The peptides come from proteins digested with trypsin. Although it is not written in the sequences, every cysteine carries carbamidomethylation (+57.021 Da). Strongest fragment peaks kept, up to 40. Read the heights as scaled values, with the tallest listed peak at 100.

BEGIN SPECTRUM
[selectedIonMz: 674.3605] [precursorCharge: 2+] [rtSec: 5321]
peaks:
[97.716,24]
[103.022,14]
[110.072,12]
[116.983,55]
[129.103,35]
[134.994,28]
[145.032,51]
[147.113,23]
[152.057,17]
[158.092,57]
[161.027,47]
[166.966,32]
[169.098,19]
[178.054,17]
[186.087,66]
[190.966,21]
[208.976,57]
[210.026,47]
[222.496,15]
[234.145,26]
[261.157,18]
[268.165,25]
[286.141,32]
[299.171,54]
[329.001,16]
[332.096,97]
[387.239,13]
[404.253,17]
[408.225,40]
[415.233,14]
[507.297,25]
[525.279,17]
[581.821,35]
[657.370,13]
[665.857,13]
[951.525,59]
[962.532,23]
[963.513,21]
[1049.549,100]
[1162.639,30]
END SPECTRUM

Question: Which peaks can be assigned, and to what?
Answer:
147.113  y1 +K
234.145  y2 +S
404.253  y4 +GL
962.532  y9
1049.549  y10 +S
525.279  y10 2+
1162.639  y11 +L
581.821  y11 2+
186.087  b2 +NA
299.171  b3 +L
129.103  y1-H2O
158.092  a2
665.857  parent-NH3 2+

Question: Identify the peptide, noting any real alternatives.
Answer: NALSDDVTKGLSK (near certain)

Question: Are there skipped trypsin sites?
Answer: The sequence shows 1: after K9.

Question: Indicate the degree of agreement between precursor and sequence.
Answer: Calc. m/z 674.3594, error +1.7 ppm.

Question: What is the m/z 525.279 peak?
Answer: m/z 525.279 = y10 2+; the last 10 residues (SDDVTKGLSK), charge 2+.